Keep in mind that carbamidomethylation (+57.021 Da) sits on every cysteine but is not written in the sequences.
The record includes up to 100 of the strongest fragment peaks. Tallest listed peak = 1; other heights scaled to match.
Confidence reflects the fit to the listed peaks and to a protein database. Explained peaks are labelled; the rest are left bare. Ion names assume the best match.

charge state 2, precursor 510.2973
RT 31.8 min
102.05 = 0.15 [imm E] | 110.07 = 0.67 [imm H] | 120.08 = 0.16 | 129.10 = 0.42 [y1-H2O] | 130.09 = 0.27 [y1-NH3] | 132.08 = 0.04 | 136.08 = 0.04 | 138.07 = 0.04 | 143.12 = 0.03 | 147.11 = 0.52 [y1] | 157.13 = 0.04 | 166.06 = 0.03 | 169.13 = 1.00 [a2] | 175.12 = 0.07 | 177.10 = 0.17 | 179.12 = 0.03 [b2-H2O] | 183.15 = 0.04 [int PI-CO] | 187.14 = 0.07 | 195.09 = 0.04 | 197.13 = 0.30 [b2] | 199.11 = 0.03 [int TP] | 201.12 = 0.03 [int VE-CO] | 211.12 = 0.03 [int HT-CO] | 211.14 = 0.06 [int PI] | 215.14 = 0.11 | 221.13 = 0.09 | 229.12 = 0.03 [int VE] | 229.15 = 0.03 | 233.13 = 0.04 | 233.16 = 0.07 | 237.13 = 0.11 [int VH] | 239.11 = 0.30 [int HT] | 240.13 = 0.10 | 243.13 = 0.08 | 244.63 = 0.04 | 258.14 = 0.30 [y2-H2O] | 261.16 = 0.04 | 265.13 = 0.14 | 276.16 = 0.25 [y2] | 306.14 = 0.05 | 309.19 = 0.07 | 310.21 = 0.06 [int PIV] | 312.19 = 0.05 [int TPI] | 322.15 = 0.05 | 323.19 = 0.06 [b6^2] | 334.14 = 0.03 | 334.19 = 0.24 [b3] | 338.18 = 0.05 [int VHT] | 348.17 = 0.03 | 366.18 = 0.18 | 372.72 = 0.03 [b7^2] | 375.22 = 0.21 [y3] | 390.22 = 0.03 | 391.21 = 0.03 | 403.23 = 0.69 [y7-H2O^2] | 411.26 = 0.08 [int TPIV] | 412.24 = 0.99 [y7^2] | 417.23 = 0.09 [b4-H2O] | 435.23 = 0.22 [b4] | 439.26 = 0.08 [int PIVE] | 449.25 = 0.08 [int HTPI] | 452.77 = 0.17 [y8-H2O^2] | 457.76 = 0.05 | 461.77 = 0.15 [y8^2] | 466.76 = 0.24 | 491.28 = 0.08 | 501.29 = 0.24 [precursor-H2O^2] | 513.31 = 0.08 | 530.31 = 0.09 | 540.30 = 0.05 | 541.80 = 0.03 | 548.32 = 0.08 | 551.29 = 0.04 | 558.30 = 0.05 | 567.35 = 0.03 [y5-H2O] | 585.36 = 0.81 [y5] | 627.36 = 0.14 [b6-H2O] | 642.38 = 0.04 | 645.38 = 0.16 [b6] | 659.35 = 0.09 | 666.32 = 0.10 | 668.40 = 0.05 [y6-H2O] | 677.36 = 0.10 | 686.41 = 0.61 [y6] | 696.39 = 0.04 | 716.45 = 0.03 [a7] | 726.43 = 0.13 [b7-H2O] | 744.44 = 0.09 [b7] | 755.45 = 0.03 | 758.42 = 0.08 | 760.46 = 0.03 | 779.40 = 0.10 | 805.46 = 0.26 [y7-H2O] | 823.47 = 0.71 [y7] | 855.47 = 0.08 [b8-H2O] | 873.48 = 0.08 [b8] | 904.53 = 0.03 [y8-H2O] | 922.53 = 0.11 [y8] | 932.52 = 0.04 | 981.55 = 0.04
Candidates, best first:
1. PVHTPIVEK, high, 99%
Calculated monoisotopic mass: 1018.5811 Da | Precursor error: -1.1 ppm | Share of listed intensity explained: 77% | Bond coverage: 7 of 8 | Neutral mass: 1018.580 Da | Termini: one end was not made by the enzyme | Order not fixed by the main ion series: P5-I6

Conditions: Digestion protease: trypsin. Instrument used: Orbitrap Exploris 480. Fragmentation used: HCD.